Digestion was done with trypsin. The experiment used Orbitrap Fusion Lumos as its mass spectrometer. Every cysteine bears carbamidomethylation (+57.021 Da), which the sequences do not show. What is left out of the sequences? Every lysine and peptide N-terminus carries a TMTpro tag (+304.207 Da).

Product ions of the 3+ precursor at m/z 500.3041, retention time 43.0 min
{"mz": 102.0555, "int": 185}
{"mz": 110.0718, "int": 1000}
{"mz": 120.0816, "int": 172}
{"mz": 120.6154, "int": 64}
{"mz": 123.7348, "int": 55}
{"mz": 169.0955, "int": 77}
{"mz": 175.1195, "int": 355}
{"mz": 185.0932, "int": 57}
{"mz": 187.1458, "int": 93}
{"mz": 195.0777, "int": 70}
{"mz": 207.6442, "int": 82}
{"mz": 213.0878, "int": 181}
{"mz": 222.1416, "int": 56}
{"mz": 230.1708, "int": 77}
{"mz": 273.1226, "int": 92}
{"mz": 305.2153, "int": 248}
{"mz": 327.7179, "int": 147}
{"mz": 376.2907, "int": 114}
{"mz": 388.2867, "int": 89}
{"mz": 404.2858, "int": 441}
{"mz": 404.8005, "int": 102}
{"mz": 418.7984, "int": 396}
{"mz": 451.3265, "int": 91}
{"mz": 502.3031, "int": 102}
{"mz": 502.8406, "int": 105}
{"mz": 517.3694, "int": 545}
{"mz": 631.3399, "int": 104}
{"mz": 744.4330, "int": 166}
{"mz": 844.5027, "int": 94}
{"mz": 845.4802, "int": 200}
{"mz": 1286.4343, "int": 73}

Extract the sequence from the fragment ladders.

Taking the precursor at m/z 500.3041 with its charge of 3+, we get a neutral mass of 1497.890 Da.

For the y series, read from the C-terminus and start from water plus a proton (19.018):
y1 175.1195: +156.1017 = R
y 502.3031: +327.1836 = an open gap
y 631.3399: +129.0368 = E
y 744.4330: +113.0931 = L/I
y 845.4802: +101.0472 = T
From the final y ion to the whole peptide (MH+): 653.42 = an open gap

b ladder as read from the N-terminus, with a proton (1.007) as the base:
b1 404.2858: +403.2785 = V with the terminal +304.21
b2 517.3694: +113.0836 = L/I

Between the cleavages of b 517.3694 and y 845.4802, by the precursor mass: 137.06 = H

These singly charged ions give only part of the sequence: VLHTLE[327.1836]R. L = Leu or Ile.

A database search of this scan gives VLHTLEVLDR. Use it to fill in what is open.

The gap of 327.1836 is VLD, calculated 327.179.
Peptide mass: 1497.884 Da (calculated).

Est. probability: 0.99
Annotated peaks:
  102.0555 imm. E
  110.0718 imm. H
  175.1195 y1
  273.1226 y2-NH3
  305.2153 whole tag
  327.7179 b3 2+
  376.2907 a1
  404.2858 b1
  502.3031 y4
  517.3694 b2
  631.3399 y5
  744.4330 y6
  845.4802 y7